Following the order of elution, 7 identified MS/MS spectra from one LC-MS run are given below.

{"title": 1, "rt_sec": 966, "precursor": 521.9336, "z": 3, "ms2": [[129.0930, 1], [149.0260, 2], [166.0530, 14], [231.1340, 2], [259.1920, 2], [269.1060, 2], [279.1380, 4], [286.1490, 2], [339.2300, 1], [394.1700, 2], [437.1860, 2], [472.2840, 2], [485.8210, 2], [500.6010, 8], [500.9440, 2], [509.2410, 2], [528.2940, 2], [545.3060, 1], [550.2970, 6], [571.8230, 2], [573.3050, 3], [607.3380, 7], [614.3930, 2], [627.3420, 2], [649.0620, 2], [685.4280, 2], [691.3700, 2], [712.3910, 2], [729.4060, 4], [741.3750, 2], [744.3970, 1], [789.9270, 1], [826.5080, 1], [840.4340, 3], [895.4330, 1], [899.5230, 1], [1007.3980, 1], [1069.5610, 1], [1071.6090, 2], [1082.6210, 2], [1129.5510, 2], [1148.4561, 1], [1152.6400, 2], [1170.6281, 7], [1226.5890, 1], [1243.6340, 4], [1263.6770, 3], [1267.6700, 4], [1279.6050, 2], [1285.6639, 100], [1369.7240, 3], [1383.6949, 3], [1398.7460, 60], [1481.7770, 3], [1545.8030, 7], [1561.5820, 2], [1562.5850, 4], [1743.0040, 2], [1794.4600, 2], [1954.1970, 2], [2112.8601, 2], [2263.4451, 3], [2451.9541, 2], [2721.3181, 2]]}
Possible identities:
* RESSIRQLEADIM[Oxidation], almost certain, 99%
Ion assignments: 166.05 is y1; 279.14 is y2; 286.15 is b2; 394.17 is y3; 500.60 is p-CH4SO+++; 500.94 is p-CH4SO+++ 13C; 545.31 is a5; 550.30 is b9++; 573.31 is b5; 691.37 is b12-NH3++; 712.39 is b6-NH3; 729.41 is b6; 840.43 is b7-NH3; 1152.64 is b10-H2O; 1170.63 is b10; 1267.67 is b11-H2O; 1285.66 is b11; 1398.75 is b12

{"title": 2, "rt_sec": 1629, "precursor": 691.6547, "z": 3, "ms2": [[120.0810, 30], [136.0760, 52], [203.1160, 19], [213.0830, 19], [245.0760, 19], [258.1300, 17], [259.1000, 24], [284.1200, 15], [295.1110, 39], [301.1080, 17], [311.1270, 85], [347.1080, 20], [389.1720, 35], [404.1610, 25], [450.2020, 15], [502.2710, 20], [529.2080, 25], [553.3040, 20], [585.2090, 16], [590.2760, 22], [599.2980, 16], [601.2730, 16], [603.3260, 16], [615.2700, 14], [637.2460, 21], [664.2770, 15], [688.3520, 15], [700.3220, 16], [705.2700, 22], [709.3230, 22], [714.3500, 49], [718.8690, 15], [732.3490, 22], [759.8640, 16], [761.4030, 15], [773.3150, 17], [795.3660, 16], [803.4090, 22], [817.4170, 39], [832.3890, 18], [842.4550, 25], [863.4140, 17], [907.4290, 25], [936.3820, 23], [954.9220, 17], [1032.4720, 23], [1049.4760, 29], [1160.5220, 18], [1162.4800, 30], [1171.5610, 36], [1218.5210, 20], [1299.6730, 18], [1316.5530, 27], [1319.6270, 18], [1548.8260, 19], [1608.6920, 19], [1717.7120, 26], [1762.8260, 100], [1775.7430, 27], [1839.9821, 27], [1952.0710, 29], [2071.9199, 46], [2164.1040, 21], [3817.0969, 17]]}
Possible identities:
* LPDPYQKQCDQFVAEYE, highly likely, 90%
Ion assignments: 120.08 is immonium F; 136.08 is immonium Y; 311.13 is y2; 347.11 is internal QCD; 601.27 is internal PDPYQ; 714.35 is b6; 732.35 is b12++; 817.42 is b14++; 842.46 is b7; 954.92 is b16-NH3++; 1171.56 is b10-NH3; 1762.83 is b15

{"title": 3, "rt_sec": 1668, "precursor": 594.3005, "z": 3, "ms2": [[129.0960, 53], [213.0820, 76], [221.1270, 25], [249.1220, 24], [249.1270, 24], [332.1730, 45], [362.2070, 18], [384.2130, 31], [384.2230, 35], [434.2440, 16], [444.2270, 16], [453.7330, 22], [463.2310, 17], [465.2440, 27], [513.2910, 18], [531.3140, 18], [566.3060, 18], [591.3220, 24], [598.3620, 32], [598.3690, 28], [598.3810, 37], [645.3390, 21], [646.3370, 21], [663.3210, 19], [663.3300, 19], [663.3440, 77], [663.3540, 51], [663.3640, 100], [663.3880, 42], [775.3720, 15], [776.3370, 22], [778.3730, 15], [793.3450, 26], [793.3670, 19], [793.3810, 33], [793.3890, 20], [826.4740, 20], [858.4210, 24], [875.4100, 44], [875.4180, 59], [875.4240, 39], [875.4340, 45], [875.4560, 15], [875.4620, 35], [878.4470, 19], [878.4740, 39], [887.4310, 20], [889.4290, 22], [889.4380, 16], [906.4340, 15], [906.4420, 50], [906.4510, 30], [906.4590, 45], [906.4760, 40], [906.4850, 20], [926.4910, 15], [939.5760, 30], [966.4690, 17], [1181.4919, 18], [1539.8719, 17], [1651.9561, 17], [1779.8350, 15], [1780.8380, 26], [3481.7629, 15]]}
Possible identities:
* WEKWYIPDPTGKFN, almost certain, 99%
Ion assignments: 332.17 is y6++; 384.22 is internal PTGK; 434.24 is internal TGKF; 444.23 is b3; 453.73 is b6++; 463.23 is internal WYI; 465.24 is y4; 566.31 is y5; 591.32 is internal KWYI; 645.34 is y6-H2O; 663.34 is y6; 775.37 is b5-H2O; 776.34 is b5-NH3; 778.37 is y7; 793.37 is b5; 875.42 is y8; 878.45 is a6; 889.43 is b6-NH3; 906.45 is b6

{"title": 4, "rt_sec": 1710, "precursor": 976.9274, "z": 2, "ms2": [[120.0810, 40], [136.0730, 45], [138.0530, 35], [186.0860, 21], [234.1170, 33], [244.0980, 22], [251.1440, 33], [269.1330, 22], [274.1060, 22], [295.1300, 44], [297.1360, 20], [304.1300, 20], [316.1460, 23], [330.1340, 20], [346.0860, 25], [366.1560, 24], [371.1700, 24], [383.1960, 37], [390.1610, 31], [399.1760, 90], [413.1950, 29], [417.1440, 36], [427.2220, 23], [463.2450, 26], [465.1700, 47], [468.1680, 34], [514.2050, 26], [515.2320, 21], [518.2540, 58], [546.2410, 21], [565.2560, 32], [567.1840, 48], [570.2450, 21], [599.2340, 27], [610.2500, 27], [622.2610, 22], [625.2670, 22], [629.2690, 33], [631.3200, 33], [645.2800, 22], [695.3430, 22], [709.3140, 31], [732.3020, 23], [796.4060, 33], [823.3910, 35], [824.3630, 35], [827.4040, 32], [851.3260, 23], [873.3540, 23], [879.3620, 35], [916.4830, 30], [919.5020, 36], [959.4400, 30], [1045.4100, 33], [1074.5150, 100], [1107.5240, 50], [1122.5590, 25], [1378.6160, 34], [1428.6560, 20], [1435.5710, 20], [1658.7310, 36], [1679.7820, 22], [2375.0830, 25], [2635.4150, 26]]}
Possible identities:
* IHPDSVFYDPADDDAFE, highly likely, 90%
Ion assignments: 120.08 is immonium F; 136.07 is immonium Y; 251.14 is b2; 295.13 is y2; 346.09 is internal DDD; 366.16 is y3; 463.25 is b4; 631.32 is b6-H2O; 796.41 is b7; 879.36 is y8; 959.44 is b8; 1074.52 is b9; 1658.73 is b15

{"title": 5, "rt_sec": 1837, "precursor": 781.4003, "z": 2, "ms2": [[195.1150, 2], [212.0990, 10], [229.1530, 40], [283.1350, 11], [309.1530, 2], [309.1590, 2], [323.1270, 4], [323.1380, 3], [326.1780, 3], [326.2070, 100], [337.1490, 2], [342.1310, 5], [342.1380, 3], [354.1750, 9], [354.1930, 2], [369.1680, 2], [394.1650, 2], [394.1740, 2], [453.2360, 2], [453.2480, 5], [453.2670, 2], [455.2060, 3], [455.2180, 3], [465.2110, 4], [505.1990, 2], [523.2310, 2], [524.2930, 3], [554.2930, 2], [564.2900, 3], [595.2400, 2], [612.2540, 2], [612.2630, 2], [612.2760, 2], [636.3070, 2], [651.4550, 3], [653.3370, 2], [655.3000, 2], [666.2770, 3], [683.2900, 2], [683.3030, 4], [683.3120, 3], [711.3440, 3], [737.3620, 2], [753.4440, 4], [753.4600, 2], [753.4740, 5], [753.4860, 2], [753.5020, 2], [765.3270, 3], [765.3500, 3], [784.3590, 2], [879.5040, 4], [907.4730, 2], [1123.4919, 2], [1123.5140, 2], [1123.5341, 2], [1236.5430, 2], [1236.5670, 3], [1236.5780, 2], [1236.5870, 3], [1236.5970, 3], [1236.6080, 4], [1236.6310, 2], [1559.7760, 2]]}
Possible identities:
* AEEPNAAVPDEIPPL, highly likely, 90%
Ion assignments: 195.12 is internal PP; 212.10 is internal PN; 229.15 is y2; 326.21 is y3; 342.13 is internal PDE; 354.18 is internal PNAA; 453.25 is internal PNAAV; 455.22 is internal PDEI; 595.24 is b6-NH3; 612.26 is b6; 655.30 is a7; 666.28 is b7-NH3; 683.30 is b7; 765.35 is b8-NH3; 1123.49 is b11; 1236.58 is b12

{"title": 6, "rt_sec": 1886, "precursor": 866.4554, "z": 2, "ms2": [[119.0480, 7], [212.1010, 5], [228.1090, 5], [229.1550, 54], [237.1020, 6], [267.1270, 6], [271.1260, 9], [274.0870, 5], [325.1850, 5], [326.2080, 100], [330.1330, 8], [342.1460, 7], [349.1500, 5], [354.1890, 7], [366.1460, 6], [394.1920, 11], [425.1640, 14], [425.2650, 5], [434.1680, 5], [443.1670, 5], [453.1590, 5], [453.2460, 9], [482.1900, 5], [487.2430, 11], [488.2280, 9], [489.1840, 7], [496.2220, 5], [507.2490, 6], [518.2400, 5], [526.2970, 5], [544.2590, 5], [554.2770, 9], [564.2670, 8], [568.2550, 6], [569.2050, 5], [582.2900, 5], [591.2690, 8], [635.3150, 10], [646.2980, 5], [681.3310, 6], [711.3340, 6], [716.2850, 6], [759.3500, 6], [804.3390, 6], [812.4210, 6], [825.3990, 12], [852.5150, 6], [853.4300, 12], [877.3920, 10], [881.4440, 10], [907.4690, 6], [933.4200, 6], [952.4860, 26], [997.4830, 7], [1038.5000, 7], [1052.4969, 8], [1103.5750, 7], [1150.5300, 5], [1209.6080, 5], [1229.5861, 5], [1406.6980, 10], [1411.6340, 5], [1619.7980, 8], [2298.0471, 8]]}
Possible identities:
* VAAEEPNAAVPDEIPPL, highly likely, 90%
Ion assignments: 229.16 is y2; 326.21 is y3; 330.13 is internal AEE; 453.25 is internal PNAAV; 711.33 is b7; 853.43 is b9; 952.49 is b10; 1406.70 is b14

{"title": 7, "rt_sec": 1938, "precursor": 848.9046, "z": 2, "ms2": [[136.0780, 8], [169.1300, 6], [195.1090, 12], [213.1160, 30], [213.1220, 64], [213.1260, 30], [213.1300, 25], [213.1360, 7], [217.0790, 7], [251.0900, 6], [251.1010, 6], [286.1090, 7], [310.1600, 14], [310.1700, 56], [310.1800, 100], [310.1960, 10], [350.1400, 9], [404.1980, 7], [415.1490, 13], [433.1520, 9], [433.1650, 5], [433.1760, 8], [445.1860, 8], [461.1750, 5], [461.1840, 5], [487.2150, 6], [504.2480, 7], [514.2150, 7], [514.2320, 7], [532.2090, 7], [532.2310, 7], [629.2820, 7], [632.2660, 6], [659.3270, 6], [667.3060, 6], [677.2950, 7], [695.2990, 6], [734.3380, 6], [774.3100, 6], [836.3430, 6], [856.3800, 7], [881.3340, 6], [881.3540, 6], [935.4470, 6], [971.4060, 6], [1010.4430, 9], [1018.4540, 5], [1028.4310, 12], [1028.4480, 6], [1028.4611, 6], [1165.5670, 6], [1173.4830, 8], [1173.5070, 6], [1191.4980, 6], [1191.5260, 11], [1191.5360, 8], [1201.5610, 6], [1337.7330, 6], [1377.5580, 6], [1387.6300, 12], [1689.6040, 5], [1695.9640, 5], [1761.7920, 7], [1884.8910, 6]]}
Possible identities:
* SDTEVYGEFYPVPPP, almost certain, 99%
Ion assignments: 136.08 is immonium Y; 213.12 is y2; 286.11 is b3-H2O; 310.18 is y3; 350.14 is internal YGE; 415.15 is b4-H2O; 433.15 is b4; 514.22 is b5-H2O; 532.23 is b5; 667.31 is a6; 677.30 is b6-H2O; 695.30 is b6; 881.35 is b8; 1028.43 is b9; 1165.57 is y10; 1173.48 is b10-H2O; 1191.50 is b10; 1387.63 is b12

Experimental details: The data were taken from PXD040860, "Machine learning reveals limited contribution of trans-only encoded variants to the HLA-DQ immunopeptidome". Sample organism: Homo sapiens. Experimental condition: run type: fraction series; strain: IHW09023; material: HLA-homozygous B lymphoblastoid cells; medium: RPMI with 15% fetal bovine serum and sodium pyruvate; extract: HLA-DQ-bound peptides (SPVL3 antibody affinity eluate); fraction: RP-HPLC fraction 23. Which protease was used? None; the peptides were measured undigested. Acquisition was done on TripleTOF 5600.